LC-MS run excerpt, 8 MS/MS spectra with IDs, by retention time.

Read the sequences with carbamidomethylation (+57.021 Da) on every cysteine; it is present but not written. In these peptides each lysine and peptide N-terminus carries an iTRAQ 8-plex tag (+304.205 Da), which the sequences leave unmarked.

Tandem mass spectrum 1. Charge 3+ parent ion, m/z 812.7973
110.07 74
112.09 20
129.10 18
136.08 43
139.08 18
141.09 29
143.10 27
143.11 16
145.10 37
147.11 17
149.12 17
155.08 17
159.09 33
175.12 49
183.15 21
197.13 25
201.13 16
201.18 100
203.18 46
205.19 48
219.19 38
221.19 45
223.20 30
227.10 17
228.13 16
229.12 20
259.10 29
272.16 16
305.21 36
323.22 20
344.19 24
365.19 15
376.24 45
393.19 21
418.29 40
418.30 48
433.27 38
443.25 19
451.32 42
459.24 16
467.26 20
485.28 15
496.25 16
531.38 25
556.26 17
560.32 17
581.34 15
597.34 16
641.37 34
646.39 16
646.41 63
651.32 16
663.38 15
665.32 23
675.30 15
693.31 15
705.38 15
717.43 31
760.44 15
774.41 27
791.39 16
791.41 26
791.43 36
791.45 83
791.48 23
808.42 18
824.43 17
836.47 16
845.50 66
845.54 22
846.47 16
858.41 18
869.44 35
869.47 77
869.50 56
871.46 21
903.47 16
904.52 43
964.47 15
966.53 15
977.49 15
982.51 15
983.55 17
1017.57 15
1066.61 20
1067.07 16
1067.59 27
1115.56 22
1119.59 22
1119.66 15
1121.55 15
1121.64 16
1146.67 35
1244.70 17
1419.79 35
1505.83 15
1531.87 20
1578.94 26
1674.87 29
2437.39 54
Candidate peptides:
1. AGYFDKEIIPVFVSSR (prob. 90%)
Modified residues: only the fixed ones | Calculated mass: 2435.3674 Da | Protein's organism: Felis catus | Residues the ladder does not order: A1-G2, Y3-D5, P10-S15
Fragment ions:
112.09 imm(R-NH3)
136.08 imm(Y)
175.12 y1
433.27 b2
774.41 y7-NH3
791.45 y7
904.52 y8
1146.67 y10
1419.79 b7
1578.94 y11
Probable second peptide in the scan: LLDAQLATGGVIDPTGHYHLPMPVAAQR, charge 4, m/z 812.19; its peaks: b2 531.38, y6 641.37, b3 646.41, b5 845.50, y8 869.47

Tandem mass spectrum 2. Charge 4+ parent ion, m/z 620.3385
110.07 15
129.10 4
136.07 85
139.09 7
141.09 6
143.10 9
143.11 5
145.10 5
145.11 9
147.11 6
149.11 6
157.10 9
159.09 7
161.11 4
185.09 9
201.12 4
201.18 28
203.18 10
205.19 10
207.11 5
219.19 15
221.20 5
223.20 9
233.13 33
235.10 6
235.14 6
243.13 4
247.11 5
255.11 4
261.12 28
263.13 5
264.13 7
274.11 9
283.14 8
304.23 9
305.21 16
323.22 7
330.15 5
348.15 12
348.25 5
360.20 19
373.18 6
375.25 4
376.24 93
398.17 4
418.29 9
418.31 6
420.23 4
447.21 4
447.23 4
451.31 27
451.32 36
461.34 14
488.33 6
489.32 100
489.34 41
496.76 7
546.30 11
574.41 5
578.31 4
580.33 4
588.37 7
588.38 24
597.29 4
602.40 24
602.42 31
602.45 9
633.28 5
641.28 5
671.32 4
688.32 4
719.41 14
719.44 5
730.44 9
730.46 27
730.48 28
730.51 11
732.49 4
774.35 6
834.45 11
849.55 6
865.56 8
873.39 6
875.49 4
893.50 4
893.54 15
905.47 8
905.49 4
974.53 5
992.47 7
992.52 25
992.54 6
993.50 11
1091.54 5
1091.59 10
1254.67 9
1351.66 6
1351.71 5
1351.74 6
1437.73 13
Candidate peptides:
1. ALIQYFSPYVSADMHK (prob. 99%)
Modified residues: only the fixed ones | Calculated mass: 2477.3238 Da | Protein's organism: Felis catus | Residues the ladder does not order: A1-I3, F6-S7, P8-Y9
Fragment ions:
110.07 imm(H)
136.07 imm(Y)
274.11 internal-SAD
398.17 internal-YFS
451.32 y1
461.34 a2
496.76 y6 2+
546.30 y7 2+
588.38 y2
602.42 b3
719.41 y3
730.48 b4
834.45 y4
893.54 b5
905.49 y5
992.52 y6
1091.59 y7
1351.71 y9

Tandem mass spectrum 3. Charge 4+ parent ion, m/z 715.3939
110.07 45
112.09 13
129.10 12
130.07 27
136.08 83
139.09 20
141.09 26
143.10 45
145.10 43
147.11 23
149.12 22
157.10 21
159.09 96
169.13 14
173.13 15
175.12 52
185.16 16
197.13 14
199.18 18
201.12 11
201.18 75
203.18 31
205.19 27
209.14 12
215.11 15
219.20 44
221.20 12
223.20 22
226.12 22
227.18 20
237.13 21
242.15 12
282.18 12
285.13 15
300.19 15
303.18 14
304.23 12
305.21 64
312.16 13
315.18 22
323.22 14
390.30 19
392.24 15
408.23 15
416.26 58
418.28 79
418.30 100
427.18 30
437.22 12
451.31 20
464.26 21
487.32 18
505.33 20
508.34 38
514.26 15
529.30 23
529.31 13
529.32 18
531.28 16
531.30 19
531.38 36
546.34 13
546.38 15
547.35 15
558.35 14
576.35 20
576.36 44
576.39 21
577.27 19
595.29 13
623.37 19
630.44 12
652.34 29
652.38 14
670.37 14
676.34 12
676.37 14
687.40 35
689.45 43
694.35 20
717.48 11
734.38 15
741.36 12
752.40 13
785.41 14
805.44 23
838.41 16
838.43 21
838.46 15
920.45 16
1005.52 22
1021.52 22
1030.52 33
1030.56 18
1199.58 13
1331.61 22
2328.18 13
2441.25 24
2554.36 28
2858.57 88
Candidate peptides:
1. ILVSLLQANRDEGDEVDRDLAGR (prob. 99%)
Modified residues: only the fixed ones | Calculated mass: 2857.5201 Da | Protein's organism: Felis catus | Residues the ladder does not order: L5-D11, E12-D14, E15-D17, A21-G22
Fragment ions:
112.09 imm(R-NH3)
175.12 y1
215.11 y2-NH3
242.15 internal-LAG
282.18 internal-LVS-H2O
300.19 internal-LVS
303.18 y3
305.21 intact tag
390.30 a1
416.26 y4
418.30 b1
514.26 y5-NH3
531.28 y5
531.38 b2
630.44 b3
670.37 y6-NH3
687.40 y6
717.48 b4
785.41 y7-NH3
1030.52 y9
1331.61 y12
2328.18 y21
2441.25 y22

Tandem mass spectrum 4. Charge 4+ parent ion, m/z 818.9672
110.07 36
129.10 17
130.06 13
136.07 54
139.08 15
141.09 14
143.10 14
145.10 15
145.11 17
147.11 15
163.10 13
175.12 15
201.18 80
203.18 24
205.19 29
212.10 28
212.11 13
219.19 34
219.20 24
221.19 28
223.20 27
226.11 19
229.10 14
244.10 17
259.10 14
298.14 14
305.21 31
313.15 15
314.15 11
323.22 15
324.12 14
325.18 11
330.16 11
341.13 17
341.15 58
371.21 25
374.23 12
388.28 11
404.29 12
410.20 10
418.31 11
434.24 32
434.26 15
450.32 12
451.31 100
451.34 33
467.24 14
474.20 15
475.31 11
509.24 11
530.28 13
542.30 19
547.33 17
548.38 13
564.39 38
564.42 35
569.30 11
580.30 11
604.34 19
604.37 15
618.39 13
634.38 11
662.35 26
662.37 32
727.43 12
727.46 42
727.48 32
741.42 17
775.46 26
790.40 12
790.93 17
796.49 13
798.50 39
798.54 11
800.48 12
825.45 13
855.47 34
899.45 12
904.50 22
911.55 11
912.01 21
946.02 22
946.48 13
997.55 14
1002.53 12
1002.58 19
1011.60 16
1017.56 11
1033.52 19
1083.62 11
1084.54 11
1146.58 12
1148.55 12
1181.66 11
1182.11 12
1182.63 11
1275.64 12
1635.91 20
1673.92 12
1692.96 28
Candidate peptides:
1. ELDLEENKLESLPNEIAYLK (prob. 99%)
Modified residues: only the fixed ones | Calculated mass: 3271.8320 Da | Protein's organism: Felis catus | Residues the ladder does not order: L2-D3, N7-L9, E10-I16
Fragment ions:
136.07 imm(Y)
305.21 intact tag
330.16 internal-LES
434.26 b1
451.31 y1
564.39 y2
634.38 a3
662.37 b3
727.46 y3
775.46 b4
790.93 y11 2+
798.50 y4
904.50 b5
946.02 b11-H2O 2+
1033.52 b6
1692.96 b9

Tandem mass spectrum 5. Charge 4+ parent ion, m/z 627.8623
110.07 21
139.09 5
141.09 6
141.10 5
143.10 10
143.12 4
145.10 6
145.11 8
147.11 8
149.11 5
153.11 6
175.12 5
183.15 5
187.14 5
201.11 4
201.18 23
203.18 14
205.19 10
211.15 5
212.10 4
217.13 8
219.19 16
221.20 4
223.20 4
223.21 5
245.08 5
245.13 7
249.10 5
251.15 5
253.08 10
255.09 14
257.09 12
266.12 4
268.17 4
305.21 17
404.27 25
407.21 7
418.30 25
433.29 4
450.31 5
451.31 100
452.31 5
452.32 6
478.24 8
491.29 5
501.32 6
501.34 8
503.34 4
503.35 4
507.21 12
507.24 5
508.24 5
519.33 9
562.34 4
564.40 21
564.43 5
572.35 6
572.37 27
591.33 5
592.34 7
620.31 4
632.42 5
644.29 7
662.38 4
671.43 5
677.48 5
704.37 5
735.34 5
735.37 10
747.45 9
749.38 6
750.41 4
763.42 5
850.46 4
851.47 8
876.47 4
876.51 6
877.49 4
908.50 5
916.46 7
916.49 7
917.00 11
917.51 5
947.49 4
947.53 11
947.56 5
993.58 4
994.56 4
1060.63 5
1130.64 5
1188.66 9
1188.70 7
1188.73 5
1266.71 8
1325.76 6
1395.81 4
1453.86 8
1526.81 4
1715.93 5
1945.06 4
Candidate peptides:
1. ITLDEALQHPFFDLLK (prob. 99%)
Modified residues: only the fixed ones | Calculated mass: 2507.4249 Da | Protein's organism: Felis catus | Residues the ladder does not order: T2-L3, P10-D13
Fragment ions:
110.07 imm(H)
418.30 b1
451.31 y1
501.34 b2-H2O
564.40 y2
592.34 y7 2+
620.31 internal-PFFDL
632.42 b3
677.48 y3
747.45 b4
850.46 b12-NH3 2+
876.51 b5
916.49 b13 2+
917.00 b13 2+ M+1
947.53 b6
1060.63 b7
1188.66 b8
1325.76 b9
1945.06 b14

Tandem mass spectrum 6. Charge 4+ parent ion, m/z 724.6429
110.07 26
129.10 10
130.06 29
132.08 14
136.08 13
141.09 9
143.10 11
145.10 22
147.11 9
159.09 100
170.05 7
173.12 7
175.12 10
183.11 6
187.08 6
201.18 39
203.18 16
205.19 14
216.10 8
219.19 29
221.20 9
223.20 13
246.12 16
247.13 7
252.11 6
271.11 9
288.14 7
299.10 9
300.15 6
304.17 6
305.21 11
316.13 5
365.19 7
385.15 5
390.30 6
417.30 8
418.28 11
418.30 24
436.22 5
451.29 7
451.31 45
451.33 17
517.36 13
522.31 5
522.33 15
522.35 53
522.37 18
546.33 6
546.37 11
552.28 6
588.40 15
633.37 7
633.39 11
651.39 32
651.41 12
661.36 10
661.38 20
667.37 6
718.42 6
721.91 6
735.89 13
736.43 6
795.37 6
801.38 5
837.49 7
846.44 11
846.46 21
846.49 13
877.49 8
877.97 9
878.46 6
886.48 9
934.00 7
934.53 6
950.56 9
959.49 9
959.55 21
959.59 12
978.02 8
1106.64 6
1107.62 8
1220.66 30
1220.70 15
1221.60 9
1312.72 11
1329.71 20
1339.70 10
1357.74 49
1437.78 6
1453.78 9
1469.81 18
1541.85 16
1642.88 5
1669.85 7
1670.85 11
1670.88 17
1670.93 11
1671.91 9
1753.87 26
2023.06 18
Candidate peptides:
1. LQDGQLFNHLAETLSSWEAK (prob. 99%)
Modified residues: only the fixed ones | Calculated mass: 2894.5388 Da | Protein's organism: Felis catus | Residues the ladder does not order: G4-Q5, F7-N8, L10-A11, L14-S16
Fragment ions:
110.07 imm(H)
159.09 imm(W)
305.21 intact tag
390.30 a1
418.30 b1
451.31 y1
522.35 y2
546.37 b2
633.39 a3
651.39 y3
661.38 b3
837.49 y4
846.46 b5
886.48 b13 2+
934.00 b14-H2O 2+
959.55 b6
978.02 b15-NH3 2+
1220.66 b8
1339.70 b9-H2O
1357.74 b9
1453.78 b10-NH3
1541.85 b11
1670.88 b12

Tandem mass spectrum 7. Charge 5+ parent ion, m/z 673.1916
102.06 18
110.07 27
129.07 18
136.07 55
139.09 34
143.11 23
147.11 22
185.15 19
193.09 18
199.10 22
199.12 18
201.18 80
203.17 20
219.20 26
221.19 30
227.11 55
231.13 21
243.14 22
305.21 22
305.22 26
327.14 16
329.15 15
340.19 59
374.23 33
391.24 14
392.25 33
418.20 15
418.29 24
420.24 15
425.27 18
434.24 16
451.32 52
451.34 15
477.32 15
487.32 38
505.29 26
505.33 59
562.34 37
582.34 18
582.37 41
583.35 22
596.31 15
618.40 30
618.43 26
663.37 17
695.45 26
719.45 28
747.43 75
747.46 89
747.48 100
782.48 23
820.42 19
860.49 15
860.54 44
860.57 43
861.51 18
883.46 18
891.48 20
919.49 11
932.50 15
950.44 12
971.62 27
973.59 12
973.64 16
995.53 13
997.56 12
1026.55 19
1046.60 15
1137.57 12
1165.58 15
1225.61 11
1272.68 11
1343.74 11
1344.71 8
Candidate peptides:
1. SLLELIPELIEKEEAYTSIMK (prob. 90%)
Modified residues: only the fixed ones | Calculated mass: 3360.9234 Da | Protein's organism: Felis catus | Residues the ladder does not order: L3-E4, P7-A15, Y16-T17, I19-M20
Fragment ions:
102.06 imm(E)
136.07 imm(Y)
340.19 internal-IPE
392.25 b1
451.32 y1
487.32 b2-H2O
505.33 b2
695.45 y3
747.46 b4
782.48 y4
860.54 b5
973.64 b6
1046.60 y6

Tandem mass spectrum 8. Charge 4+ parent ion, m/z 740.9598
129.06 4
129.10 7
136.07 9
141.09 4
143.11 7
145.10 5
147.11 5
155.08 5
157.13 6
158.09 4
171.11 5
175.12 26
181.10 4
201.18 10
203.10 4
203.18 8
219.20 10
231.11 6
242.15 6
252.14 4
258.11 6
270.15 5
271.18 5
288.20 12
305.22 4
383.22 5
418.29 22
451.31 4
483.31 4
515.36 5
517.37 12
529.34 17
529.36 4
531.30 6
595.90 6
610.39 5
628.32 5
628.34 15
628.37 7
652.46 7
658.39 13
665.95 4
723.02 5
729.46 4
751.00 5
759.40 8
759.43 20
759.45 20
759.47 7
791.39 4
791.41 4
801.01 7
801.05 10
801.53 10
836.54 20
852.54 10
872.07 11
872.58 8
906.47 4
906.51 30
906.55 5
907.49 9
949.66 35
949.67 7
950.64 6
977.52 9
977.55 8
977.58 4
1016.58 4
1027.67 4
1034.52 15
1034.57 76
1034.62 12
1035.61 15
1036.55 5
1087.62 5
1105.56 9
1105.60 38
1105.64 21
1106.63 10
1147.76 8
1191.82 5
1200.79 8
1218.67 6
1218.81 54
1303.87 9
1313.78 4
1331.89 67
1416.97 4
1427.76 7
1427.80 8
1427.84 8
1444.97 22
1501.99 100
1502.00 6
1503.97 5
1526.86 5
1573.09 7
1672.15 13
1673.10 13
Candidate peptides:
1. LVKPTAIIGVAAIAGAFTEQILR (prob. 99%)
Modified residues: only the fixed ones | Calculated mass: 2959.8048 Da | Protein's organism: Felis catus | Residues the ladder does not order: P4-T5, V10-A11, Q20-I21
Fragment ions:
129.06 internal-AG
158.09 y1-NH3
175.12 y1
242.15 internal-QI
288.20 y2
418.29 b1
515.36 b4-NH3 2+
517.37 b2
529.34 y4
658.39 y5
759.43 y6
836.54 b11 2+
872.07 b12 2+
906.51 y7
949.66 b3
977.55 y8
1034.57 y9
1105.60 y10
1147.76 b5
1200.79 b6-H2O
1218.67 y11
1218.81 b6
1331.89 b7
1416.97 a8
1444.97 b8
1501.99 b9

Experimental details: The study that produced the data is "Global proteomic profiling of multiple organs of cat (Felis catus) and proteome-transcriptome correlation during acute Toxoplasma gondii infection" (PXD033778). Origin (species): Felis catus. Conditions of this sample: time: 7 days post-infection. The digest was prepared with trypsin. The experiment used TripleTOF 5600 as its mass spectrometer.